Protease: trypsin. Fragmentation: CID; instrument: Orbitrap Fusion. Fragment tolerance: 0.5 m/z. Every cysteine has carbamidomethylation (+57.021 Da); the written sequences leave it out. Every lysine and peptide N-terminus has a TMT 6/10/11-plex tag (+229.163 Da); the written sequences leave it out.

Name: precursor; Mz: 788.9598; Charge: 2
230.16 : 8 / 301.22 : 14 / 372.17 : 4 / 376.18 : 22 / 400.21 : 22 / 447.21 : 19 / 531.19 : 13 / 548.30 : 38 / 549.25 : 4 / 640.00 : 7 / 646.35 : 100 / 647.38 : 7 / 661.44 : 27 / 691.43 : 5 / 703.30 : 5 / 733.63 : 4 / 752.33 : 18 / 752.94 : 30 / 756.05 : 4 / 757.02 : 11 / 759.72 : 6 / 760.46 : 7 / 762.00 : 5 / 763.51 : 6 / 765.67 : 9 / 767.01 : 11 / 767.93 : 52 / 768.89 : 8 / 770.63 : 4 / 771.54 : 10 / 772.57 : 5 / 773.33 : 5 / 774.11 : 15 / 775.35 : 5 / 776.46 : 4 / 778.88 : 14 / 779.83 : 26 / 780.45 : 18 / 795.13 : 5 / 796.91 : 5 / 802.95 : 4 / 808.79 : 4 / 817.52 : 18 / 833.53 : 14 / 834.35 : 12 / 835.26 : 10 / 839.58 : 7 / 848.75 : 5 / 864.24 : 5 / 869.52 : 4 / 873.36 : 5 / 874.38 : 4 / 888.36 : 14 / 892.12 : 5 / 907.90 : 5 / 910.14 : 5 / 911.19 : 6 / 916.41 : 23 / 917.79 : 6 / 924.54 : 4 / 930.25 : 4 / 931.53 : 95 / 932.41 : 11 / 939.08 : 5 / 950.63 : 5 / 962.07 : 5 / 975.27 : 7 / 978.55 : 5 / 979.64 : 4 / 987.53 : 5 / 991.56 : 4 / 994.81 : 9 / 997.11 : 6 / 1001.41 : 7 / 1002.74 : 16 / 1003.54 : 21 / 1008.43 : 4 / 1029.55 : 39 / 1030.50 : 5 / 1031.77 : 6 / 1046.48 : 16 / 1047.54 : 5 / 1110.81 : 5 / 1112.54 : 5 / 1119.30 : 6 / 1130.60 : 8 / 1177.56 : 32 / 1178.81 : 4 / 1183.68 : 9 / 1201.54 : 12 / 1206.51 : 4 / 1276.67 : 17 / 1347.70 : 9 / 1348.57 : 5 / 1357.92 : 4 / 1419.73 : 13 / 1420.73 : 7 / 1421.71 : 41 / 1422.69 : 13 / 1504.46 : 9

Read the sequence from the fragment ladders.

Neutral precursor mass: 1575.905 Da, from m/z 788.9598 at charge 2+.

For the y series, read from the C-terminus and start from water plus a proton (19.018):
y1 376.18: +357.16 = K(+229.16)
y2 447.21: +71.03 = A
y3 548.30: +101.09 = T
y4 661.44: +113.14 = L/I
y5 760.46: +99.02 = V
y7 931.53: +171.07 = a gap that fits G + N (order open)
y8 1046.48: +114.95 = D
y9 1177.56: +131.08 = M
y10 1276.67: +99.11 = V
What is left from the last y ion to MH+: 300.24 = A with the terminal +229.16

b series | from N-terminus | start H+ (1.007):
b1 301.22: +300.21 = A with the terminal +229.16
b2 400.21: +98.99 = V
b3 531.19: +130.98 = M
b4 646.35: +115.16 = D
b5 703.30: +56.95 = G
b7 916.41: +213.11 = a gap that fits G + R, or N + V (order open)
b8 1029.55: +113.14 = L/I
b9 1130.60: +101.05 = T
b10 1201.54: +70.94 = A
Taking water and the last b ion from MH+ leaves 357.36 = K(+229.16)

Joining the ladders at b 703.30 and y 760.46: 114.16 = N

AVMDGNVITAK matches; calculated mass 1575.906 Da. The masses do not tell L from I, so that choice is not read from the ladders.

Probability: 0.99
Annotated peaks: {"301.22": "b1", "376.18": "y1", "400.21": "b2", "447.21": "y2", "531.19": "b3", "548.30": "y3", "549.25": "y3 isotope", "646.35": "b4", "647.38": "b4 isotope", "661.44": "y4", "703.30": "b5", "760.46": "y5", "779.83": "prec-H2O++", "916.41": "b7", "931.53": "y7", "932.41": "y7 isotope", "1029.55": "b8", "1030.50": "b8 isotope", "1046.48": "y8", "1047.54": "y8 isotope", "1112.54": "b9-H2O", "1130.60": "b9", "1177.56": "y9", "1201.54": "b10", "1276.67": "y10"}